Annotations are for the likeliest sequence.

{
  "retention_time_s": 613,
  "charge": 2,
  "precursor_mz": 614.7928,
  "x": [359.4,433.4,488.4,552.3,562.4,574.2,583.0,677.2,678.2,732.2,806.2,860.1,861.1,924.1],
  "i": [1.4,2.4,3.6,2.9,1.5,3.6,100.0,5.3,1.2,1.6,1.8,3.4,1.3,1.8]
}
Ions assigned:
ion	m/z
y4	552.3
b1 +(+304.21)-Q	433.4
b3 +ED	677.2
b3 isotope	678.2
Match: (+304.21)-QEDETM(+15.99)R
Chance of being right: 90%
Other possibilities: none
Modifications: an iTRAQ 8-plex tag on the N-terminus and oxidation on M6 | Chemical formula: C41[13C]7H81N14[15N]O20S | Calculated mass: 1227.5708 Da | Precursor mass error: +0.2 ppm

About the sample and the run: This sample is of Rattus rattus origin. Rat INS-1E insulinoma cells were treated with palmitate or thapsigargin over a time course (0, 4, 16, 24 h) in biological duplicate, each set labelled with iTRAQ 8-plex. The study maps the beta-cell proteome response to lipotoxicity and ER stress. Sample details: material: INS-1E insulinoma cells; strain: INS-1E. Protein digestion was performed with trypsin. Setup: LTQ Orbitrap Velos, CID. Fragment masses are of low resolution, good to about 0.5 m/z.